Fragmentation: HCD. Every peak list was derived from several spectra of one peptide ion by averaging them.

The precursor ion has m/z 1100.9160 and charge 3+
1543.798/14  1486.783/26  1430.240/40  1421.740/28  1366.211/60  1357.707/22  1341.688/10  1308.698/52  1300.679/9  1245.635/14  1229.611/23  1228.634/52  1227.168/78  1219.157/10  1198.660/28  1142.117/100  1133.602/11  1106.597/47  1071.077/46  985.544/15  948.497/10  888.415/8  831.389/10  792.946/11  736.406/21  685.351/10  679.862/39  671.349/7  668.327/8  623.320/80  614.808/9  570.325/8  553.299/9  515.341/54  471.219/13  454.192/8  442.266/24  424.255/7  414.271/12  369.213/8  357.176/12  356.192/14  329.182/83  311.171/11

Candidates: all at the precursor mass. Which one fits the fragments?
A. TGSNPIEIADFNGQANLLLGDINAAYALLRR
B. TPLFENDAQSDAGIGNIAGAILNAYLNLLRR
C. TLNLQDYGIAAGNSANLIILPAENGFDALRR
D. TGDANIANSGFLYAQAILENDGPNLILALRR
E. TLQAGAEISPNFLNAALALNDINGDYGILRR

Best fit: C
Counting the matched b and y ions gives 1 for A, 2 for B, 22 for C, 2 for D and 3 for E.

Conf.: almost certain
Peak assignments: [(515.34, "y4"), (948.50, "y8"), (1245.64, "y11 +PAE"), (623.32, "y11(2+)"), (679.86, "y12(2+) +L"), (736.41, "y13(2+) +I"), (792.95, "y14(2+) +I"), (985.54, "y18(2+)"), (1071.08, "y20(2+) +GN"), (1106.60, "y21(2+) +A"), (1142.12, "y22(2+) +A"), (1198.66, "y23(2+) +I"), (1227.17, "y24(2+) +G"), (1308.70, "y25(2+) +Y"), (1366.21, "y26(2+) +D"), (1430.24, "y27(2+) +Q"), (1486.78, "y28(2+) +L"), (1543.80, "y29(2+) +N"), (329.18, "b3 +TLN"), (442.27, "b4 +L"), (570.33, "b5 +Q"), (685.35, "b6 +D"), (614.81, "y11-17(2+)"), (1341.69, "y12-17"), (671.35, "y12-17(2+)"), (1133.60, "y22-17(2+)"), (1357.71, "y26-17(2+)"), (1421.74, "y27-17(2+)"), (311.17, "b3-18"), (424.26, "b4-18"), (553.30, "b5-17"), (668.33, "b6-17"), (831.39, "b7-17"), (888.42, "b8-17"), (414.27, "a4"), (356.19, "internal NLQ"), (357.18, "internal LQD"), (471.22, "internal NLQD")]